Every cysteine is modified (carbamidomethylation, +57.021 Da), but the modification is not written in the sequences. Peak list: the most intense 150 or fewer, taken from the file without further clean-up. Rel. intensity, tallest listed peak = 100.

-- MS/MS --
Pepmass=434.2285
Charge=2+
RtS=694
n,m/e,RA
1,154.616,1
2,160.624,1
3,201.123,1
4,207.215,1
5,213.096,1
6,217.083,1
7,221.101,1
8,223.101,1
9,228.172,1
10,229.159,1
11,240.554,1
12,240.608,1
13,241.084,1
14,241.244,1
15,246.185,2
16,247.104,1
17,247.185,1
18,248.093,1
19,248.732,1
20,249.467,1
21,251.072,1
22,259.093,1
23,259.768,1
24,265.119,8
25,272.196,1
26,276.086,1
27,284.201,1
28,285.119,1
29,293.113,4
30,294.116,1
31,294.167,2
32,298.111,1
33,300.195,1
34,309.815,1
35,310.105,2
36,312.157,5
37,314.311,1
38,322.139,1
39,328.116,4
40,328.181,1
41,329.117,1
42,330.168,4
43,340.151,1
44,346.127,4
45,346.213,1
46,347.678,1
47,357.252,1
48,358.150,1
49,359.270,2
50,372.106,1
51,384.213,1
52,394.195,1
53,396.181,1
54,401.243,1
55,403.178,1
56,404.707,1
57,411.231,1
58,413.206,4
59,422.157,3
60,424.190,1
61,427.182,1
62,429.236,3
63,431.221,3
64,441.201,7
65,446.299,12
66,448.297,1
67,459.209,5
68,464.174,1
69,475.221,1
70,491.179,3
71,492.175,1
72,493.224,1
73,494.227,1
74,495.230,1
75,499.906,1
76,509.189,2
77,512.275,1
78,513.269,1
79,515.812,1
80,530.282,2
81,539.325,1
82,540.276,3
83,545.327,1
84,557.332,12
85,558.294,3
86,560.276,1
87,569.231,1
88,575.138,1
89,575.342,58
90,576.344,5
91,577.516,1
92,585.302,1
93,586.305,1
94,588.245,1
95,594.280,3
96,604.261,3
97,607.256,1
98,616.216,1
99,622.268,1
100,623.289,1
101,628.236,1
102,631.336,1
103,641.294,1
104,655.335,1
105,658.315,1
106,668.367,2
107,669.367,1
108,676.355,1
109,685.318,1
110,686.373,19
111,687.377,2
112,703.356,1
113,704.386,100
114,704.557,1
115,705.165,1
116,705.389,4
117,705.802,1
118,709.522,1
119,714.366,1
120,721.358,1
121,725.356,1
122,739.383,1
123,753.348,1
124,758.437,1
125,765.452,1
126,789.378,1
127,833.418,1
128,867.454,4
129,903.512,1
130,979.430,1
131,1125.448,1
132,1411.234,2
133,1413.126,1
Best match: YEESLVK (prob. 99%)
Elemental formula: C39H62N8O14
Intensity explained: 82%
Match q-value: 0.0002
Measured neutral mass: 866.442 Da
Peak assignments: 246.19 y2 | 359.27 y3 | 446.30 y4 | 575.34 y5 | 704.39 y6 | 293.11 b2 | 422.16 b3 | 509.19 b4 | 622.27 b5 | 228.17 y2-H2O | 557.33 y5-H2O | 686.37 y6-H2O | 491.18 b4-H2O | 604.26 b5-H2O | 265.12 a2 | 594.28 a5 | 867.45 precursor | 201.12 internal-SL | 217.08 internal-ES | 241.08 internal-EE-H2O | 259.09 internal-EE | 300.20 internal-SLV | 312.16 internal-ESL-H2O | 328.12 internal-EES-H2O | 330.17 internal-ESL | 346.13 internal-EES | 429.24 internal-ESLV | 459.21 internal-EESL | 294.12 b2 13C | 329.12 internal-EES-H2O 13C | 576.34 y5 13C | 687.38 y6-H2O 13C | 705.39 y6 13C

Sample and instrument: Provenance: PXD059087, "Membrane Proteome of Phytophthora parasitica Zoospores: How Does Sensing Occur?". Sample origin: Phytophthora nicotianae. Sample details: material: zoospore flagella membrane fraction; time: zoospore stage; medium: V8 liquid medium, then 2% water agar for 7 days, zoospores released in water; extract: membrane-enriched (Mem-PER), SDS-PAGE gel band in-gel tryptic digest. Peptides were produced with trypsin as the protease. For these measurements the instrument was timsTOF Pro.